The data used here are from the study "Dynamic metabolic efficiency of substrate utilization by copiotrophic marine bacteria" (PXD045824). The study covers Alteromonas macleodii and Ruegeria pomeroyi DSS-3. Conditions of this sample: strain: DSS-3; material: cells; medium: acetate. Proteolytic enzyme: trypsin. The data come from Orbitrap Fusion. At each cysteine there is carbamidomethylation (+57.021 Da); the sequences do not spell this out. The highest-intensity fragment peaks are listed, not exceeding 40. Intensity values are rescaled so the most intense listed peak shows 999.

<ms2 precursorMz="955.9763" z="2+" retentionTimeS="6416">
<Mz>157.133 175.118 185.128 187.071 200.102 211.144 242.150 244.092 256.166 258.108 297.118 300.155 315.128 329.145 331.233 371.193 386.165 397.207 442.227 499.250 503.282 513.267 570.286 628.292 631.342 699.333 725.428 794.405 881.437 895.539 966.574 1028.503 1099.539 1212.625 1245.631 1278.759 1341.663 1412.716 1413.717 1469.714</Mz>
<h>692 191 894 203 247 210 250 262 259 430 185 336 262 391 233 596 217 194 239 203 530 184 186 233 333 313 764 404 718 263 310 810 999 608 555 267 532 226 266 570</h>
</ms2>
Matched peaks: 331.233 (y3 +ALK) | 503.282 (y5 +GD) | 631.342 (y6 +Q) | 794.405 (y7 +Y) | 881.437 (y8 +S) | 1028.503 (y9 +F) | 1099.539 (y10 +A) | 1212.625 (y11 +L) | 1341.663 (y12 +E) | 1412.716 (y13 +A) | 1469.714 (y14 +G) | 185.128 (b2 +AL) | 256.166 (b3 +A) | 371.193 (b4 +D) | 442.227 (b5 +A) | 499.250 (b6 +G) | 570.286 (b7 +A) | 699.333 (b8 +E) | 157.133 (a2) | 187.071 (int AD) | 200.102 (int AGA) | 244.092 (int DAG) | 258.108 (int ADA) | 300.155 (int LAD) | 315.128 (int ADAG) | 329.145 (int AGAE) | 1413.717 (y13 13C)
Candidates:
* ALADAGAELAFSYQGDALK (0.99)
Mods: none
Chemical formula: C85H131N21O29
Calculated monoisotopic mass: 1909.9422 Da
Bond coverage: 14 of 18
Taxon: Ruegeria pomeroyi
Stretches of unproven order: A1-L2, G15-D16, A17-K19